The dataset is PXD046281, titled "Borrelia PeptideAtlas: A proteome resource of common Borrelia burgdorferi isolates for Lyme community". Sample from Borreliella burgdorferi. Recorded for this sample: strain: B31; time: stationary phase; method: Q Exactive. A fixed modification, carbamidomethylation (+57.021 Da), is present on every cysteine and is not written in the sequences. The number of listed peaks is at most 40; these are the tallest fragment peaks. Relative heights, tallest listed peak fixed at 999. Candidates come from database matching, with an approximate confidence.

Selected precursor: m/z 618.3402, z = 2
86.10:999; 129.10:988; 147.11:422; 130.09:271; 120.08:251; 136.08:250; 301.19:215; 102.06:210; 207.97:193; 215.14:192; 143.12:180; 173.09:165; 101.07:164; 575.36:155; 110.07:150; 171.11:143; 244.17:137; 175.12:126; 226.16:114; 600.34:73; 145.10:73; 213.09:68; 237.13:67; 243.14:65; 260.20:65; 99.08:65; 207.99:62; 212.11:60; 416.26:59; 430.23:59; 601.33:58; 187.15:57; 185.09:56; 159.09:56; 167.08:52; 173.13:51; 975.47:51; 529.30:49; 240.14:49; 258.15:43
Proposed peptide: unassigned
Neutral mass: 1234.666 Da